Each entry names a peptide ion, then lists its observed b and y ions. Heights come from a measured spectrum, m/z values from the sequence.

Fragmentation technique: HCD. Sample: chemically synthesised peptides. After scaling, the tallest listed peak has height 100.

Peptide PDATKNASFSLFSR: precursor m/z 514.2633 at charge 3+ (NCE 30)
MZ=175.1190|INT=13 y1
MZ=205.1133|INT=1 y3++
MZ=213.0870|INT=28 b2
MZ=261.6554|INT=2 y4++
MZ=262.1510|INT=13 y2
MZ=284.1241|INT=10 b3
MZ=314.1585|INT=3 b6++
MZ=349.6770|INT=8 b7++
MZ=378.7056|INT=2 y6++
MZ=385.1718|INT=10 b4
MZ=393.1931|INT=10 b8++
MZ=409.2194|INT=61 y3
MZ=466.7273|INT=4 b9++
MZ=510.2433|INT=4 b10++
MZ=513.2667|INT=8 b5
MZ=522.3035|INT=42 y4
MZ=566.7853|INT=1 b11++
MZ=578.8091|INT=12 y10++
MZ=609.3355|INT=100 y5
MZ=627.3097|INT=4 b6
MZ=629.3329|INT=10 y11++
MZ=664.8515|INT=20 y12++
MZ=698.3468|INT=4 b7
MZ=722.3650|INT=49 y13++
MZ=756.4039|INT=53 y6
MZ=785.3788|INT=9 b8
MZ=843.4359|INT=34 y7
MZ=914.4730|INT=22 y8
MZ=932.4472|INT=3 b9
MZ=1019.4792|INT=3 b10
MZ=1028.5160|INT=24 y9
MZ=1156.6110|INT=2 y10

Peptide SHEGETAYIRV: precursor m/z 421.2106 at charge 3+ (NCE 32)
MZ=118.0863|INT=3 y1
MZ=225.0982|INT=41 b2
MZ=274.1874|INT=16 y2
MZ=275.6710|INT=4 y4++
MZ=354.1408|INT=24 b3
MZ=387.2714|INT=58 y3
MZ=411.1623|INT=14 b4
MZ=540.2049|INT=27 b5
MZ=550.3348|INT=100 y4
MZ=621.3719|INT=26 y5
MZ=641.2526|INT=14 b6
MZ=712.2897|INT=5 b7
MZ=722.4196|INT=3 y6

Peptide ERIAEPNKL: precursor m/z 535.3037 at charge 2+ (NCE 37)
MZ=132.1019|INT=2 y1
MZ=260.1969|INT=15 y2
MZ=286.1510|INT=12 b2
MZ=348.6874|INT=2 b6++
MZ=399.2350|INT=5 b3
MZ=470.2722|INT=21 b4
MZ=471.2926|INT=7 y4
MZ=599.3148|INT=100 b5
MZ=696.3675|INT=5 b6
MZ=810.4105|INT=50 b7
MZ=938.5054|INT=4 b8

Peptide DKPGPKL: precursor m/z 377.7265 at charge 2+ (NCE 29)
MZ=132.1019|INT=14 y1
MZ=244.1292|INT=13 b2
MZ=256.1656|INT=9 y5++
MZ=260.1969|INT=4 y2
MZ=320.2130|INT=11 y6++
MZ=357.2496|INT=12 y3
MZ=414.2711|INT=10 y4
MZ=495.2562|INT=1 b5
MZ=511.3239|INT=100 y5
MZ=623.3511|INT=3 b6

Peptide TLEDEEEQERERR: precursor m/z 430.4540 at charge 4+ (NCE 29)
MZ=166.1137|INT=16 y2++
MZ=175.1190|INT=39 y1
MZ=206.1261|INT=2 y4+++
MZ=215.1390|INT=58 b2
MZ=291.8265|INT=6 y6+++
MZ=308.6855|INT=14 y4++
MZ=331.2201|INT=4 y2
MZ=334.8407|INT=13 y7+++
MZ=373.2068|INT=3 y5++
MZ=377.8549|INT=12 y8+++
MZ=420.8691|INT=43 y9+++
MZ=437.2361|INT=27 y6++
MZ=459.2086|INT=60 b4
MZ=459.2114|INT=60 y10+++
MZ=501.7574|INT=39 y7++
MZ=502.2256|INT=100 y11+++
MZ=539.9203|INT=27 y12+++
MZ=566.2787|INT=48 y8++
MZ=630.8000|INT=65 y9++
MZ=688.3135|INT=85 y10++
MZ=752.8348|INT=37 y11++

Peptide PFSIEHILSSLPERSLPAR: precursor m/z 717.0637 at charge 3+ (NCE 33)
MZ=175.1190|INT=18 y1
MZ=245.1284|INT=31 b2
MZ=332.1605|INT=36 b3
MZ=343.2088|INT=5 y3
MZ=350.2166|INT=3 y6++
MZ=445.2445|INT=4 b4
MZ=456.2929|INT=3 y4
MZ=463.2643|INT=4 y8++
MZ=543.3250|INT=4 y5
MZ=563.3224|INT=6 y10++
MZ=574.2871|INT=9 b5
MZ=606.8384|INT=20 y11++
MZ=663.3804|INT=63 y12++
MZ=699.4260|INT=4 y6
MZ=719.9225|INT=64 y13++
MZ=788.4519|INT=100 y14++
MZ=824.4301|INT=8 b7
MZ=852.9732|INT=83 y15++
MZ=909.5153|INT=33 y16++
MZ=925.5214|INT=6 y8
MZ=937.5142|INT=4 b8
MZ=953.0312|INT=99 y17++
MZ=1026.5654|INT=35 y18++

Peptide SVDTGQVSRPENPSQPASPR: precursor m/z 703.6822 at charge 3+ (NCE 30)
MZ=175.1190|INT=1 y1
MZ=187.1077|INT=44 b2
MZ=264.1505|INT=11 y5++
MZ=272.1717|INT=4 y2
MZ=302.1347|INT=23 b3
MZ=359.2037|INT=3 y3
MZ=403.1823|INT=11 b4
MZ=420.2221|INT=10 y8++
MZ=430.2408|INT=3 y4
MZ=460.2038|INT=3 b5
MZ=465.7356|INT=1 b9++
MZ=527.2936|INT=54 y5
MZ=588.2624|INT=4 b6
MZ=590.2913|INT=3 y11++
MZ=635.8047|INT=1 b12++
MZ=655.3522|INT=11 y6
MZ=668.3419|INT=9 y12++
MZ=684.3311|INT=1 b13++
MZ=687.3308|INT=3 b7
MZ=711.8578|INT=50 y13++
MZ=727.8472|INT=1 b14++
MZ=742.3842|INT=5 y7
MZ=761.3920|INT=42 y14++
MZ=774.3629|INT=1 b8
MZ=825.4213|INT=22 y15++
MZ=839.4370|INT=10 y8
MZ=853.9321|INT=60 y16++
MZ=904.4559|INT=43 y17++
MZ=930.4639|INT=5 b9
MZ=953.4799|INT=20 y9
MZ=961.9694|INT=100 y18++
MZ=1082.5225|INT=1 y10
MZ=1156.5593|INT=1 b11
MZ=1179.5753|INT=5 y11
MZ=1270.6022|INT=5 b12
MZ=1454.6870|INT=1 b14
MZ=1582.7456|INT=1 b15

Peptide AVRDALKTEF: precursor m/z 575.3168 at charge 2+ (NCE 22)
MZ=166.0863|INT=5 y1
MZ=295.1288|INT=7 y2
MZ=327.2139|INT=3 b3
MZ=377.7321|INT=4 b7++
MZ=396.1765|INT=19 y3
MZ=428.2560|INT=15 b8++
MZ=442.2408|INT=5 b4
MZ=492.7773|INT=100 b9++
MZ=513.2780|INT=3 b5
MZ=524.2715|INT=7 y4
MZ=626.3621|INT=24 b6
MZ=708.3926|INT=2 y6
MZ=754.4570|INT=55 b7
MZ=823.4196|INT=2 y7
MZ=855.5047|INT=15 b8

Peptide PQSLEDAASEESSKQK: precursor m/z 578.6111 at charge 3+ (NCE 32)
MZ=147.1128|INT=72 y1
MZ=226.1186|INT=88 b2
MZ=275.1714|INT=13 y2
MZ=313.1506|INT=32 b3
MZ=353.6901|INT=14 y6++
MZ=403.2664|INT=14 y3
MZ=418.2114|INT=24 y7++
MZ=426.2347|INT=12 b4
MZ=461.7274|INT=64 y8++
MZ=490.2984|INT=23 y4
MZ=497.2460|INT=19 y9++
MZ=532.7646|INT=15 y10++
MZ=555.2773|INT=32 b5
MZ=577.3304|INT=74 y5
MZ=654.7993|INT=29 y12++
MZ=670.3043|INT=90 b6
MZ=706.3730|INT=73 y6
MZ=711.3414|INT=13 y13++
MZ=741.3414|INT=74 b7
MZ=754.8574|INT=86 y14++
MZ=812.3785|INT=20 b8
MZ=818.8867|INT=20 y15++
MZ=835.4156|INT=56 y7
MZ=922.4476|INT=100 y8
MZ=993.4847|INT=36 y9
MZ=1028.4531|INT=19 b10
MZ=1179.5488|INT=18 y11
MZ=1308.5914|INT=11 y12

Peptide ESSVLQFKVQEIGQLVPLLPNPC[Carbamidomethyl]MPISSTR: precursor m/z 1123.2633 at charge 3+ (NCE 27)
MZ=175.1190|INT=1 y1
MZ=276.1666|INT=2 y2
MZ=304.1139|INT=2 b3
MZ=363.1987|INT=2 y3
MZ=403.1823|INT=4 b4
MZ=450.2307|INT=3 y4
MZ=516.2664|INT=4 b5
MZ=524.7493|INT=8 y9++
MZ=630.2972|INT=19 y11++
MZ=638.3326|INT=6 b11++
MZ=644.3250|INT=4 b6
MZ=660.3675|INT=13 y6
MZ=686.8392|INT=8 y12++
MZ=694.8746|INT=6 b12++
MZ=723.3854|INT=3 b13++
MZ=787.4147|INT=29 b14++
MZ=791.3934|INT=7 b7
MZ=791.4080|INT=7 y7
MZ=791.9077|INT=38 y14++
MZ=841.4418|INT=4 y15++
MZ=843.9567|INT=35 b15++
MZ=893.4909|INT=9 b16++
MZ=919.4883|INT=2 b8
MZ=942.0173|INT=2 b17++
MZ=951.4387|INT=1 y8
MZ=998.5593|INT=1 b18++
MZ=1018.5568|INT=5 b9
MZ=1048.4915|INT=23 y9
MZ=1055.1013|INT=1 b19++
MZ=1146.6154|INT=6 b10
MZ=1162.5343|INT=4 y10
MZ=1259.5872|INT=100 y11
MZ=1275.6580|INT=6 b11
MZ=1354.7112|INT=1 b24++
MZ=1372.6711|INT=8 y12
MZ=1388.7421|INT=8 b12
MZ=1445.7634|INT=2 b13
MZ=1485.7552|INT=1 y13
MZ=1573.8220|INT=3 b14
MZ=1582.8080|INT=79 y14
MZ=1681.8765|INT=3 y15
MZ=1686.9061|INT=3 b15
MZ=1785.9745|INT=14 b16
MZ=1794.9604|INT=1 y16